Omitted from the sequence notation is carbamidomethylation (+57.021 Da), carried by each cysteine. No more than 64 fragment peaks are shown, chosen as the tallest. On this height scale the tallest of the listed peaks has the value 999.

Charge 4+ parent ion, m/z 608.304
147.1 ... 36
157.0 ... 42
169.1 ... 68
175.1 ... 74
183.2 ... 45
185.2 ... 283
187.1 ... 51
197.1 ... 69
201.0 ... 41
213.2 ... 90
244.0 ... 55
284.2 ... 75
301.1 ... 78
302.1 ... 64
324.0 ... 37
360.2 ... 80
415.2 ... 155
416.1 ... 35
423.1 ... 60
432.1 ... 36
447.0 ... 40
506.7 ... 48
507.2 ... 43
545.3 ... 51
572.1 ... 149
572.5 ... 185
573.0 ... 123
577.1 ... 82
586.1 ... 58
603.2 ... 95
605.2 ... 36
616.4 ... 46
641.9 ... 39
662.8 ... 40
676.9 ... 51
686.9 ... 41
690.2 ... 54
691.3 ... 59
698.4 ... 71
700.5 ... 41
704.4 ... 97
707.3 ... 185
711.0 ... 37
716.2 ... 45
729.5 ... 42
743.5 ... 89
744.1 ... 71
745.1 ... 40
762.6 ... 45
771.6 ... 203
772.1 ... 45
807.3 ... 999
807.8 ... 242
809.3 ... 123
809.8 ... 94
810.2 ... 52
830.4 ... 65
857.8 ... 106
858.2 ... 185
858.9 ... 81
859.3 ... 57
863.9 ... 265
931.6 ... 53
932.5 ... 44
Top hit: QDPVYIPPISCNKDLSFGHSR - probable
Molecular formula: C107H164N30O33S
Calculated monoisotopic mass: 2429.1798 Da
Protein: Plakophilin-1 (PKP1, Q13835)
Position in protein: 210-230
Interpreted peaks:
147.1 ... 36 unassigned
157.0 ... 42 y(1)-H2O
169.1 ... 68 unassigned
175.1 ... 74 y(1)
183.2 ... 45 unassigned
185.2 ... 283 unassigned
187.1 ... 51 unassigned
197.1 ... 69 unassigned
201.0 ... 41 unassigned
213.2 ... 90 unassigned
244.0 ... 55 unassigned
284.2 ... 75 unassigned
301.1 ... 78 unassigned
302.1 ... 64 unassigned
324.0 ... 37 unassigned
360.2 ... 80 unassigned
415.2 ... 155 unassigned
416.1 ... 35 unassigned
423.1 ... 60 unassigned
432.1 ... 36 unassigned
447.0 ... 40 unassigned
506.7 ... 48 unassigned
507.2 ... 43 unassigned
545.3 ... 51 unassigned
572.1 ... 149 unassigned
572.5 ... 185 y(15)+++ or y(10)-NH3++
573.0 ... 123 unassigned
577.1 ... 82 unassigned
586.1 ... 58 unassigned
603.2 ... 95 y(5) or b(5)
605.2 ... 36 unassigned
616.4 ... 46 unassigned
641.9 ... 39 unassigned
662.8 ... 40 unassigned
676.9 ... 51 unassigned
686.9 ... 41 unassigned
690.2 ... 54 y(6)
691.3 ... 59 unassigned
698.4 ... 71 b(6)-H2O
700.5 ... 41 unassigned
704.4 ... 97 y(12)++
707.3 ... 185 unassigned
711.0 ... 37 unassigned
716.2 ... 45 b(6)
729.5 ... 42 unassigned
743.5 ... 89 unassigned
744.1 ... 71 unassigned
745.1 ... 40 unassigned
762.6 ... 45 unassigned
771.6 ... 203 unassigned
772.1 ... 45 unassigned
807.3 ... 999 unassigned
807.8 ... 242 unassigned
809.3 ... 123 y(14)++
809.8 ... 94 unassigned
810.2 ... 52 unassigned
830.4 ... 65 unassigned
857.8 ... 106 unassigned
858.2 ... 185 y(15)++
858.9 ... 81 unassigned
859.3 ... 57 unassigned
863.9 ... 265 unassigned
931.6 ... 53 unassigned
932.5 ... 44 unassigned

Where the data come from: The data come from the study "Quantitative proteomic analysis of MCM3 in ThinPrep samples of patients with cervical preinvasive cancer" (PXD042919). Organism of origin: Homo sapiens. Protease used: trypsin. MS2 resolution: low (0.5 m/z tolerance).